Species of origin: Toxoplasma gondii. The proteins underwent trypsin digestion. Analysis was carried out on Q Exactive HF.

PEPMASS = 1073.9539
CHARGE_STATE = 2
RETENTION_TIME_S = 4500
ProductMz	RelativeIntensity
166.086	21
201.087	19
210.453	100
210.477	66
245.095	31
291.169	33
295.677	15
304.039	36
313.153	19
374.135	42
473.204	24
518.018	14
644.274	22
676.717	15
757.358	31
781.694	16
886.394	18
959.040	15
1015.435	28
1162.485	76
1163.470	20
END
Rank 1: HYNTQIEEM[Oxidation]PM[Oxidation]EVAEFF (0.90)
Mods: oxidation on M9 and oxidation on M11; Molecular formula: C95H135N21O32S2; Monoisotopic mass: 2145.9023 Da; Intensity explained: 42%
Annotation: 166.086 (y1) | 313.153 (y2) | 644.274 (b5) | 757.358 (b6) | 886.394 (b7) | 1015.435 (b8) | 1162.485 (b9) | 374.135 (internal EM[Oxidation]P) | 473.204 (internal PM[Oxidation]EV)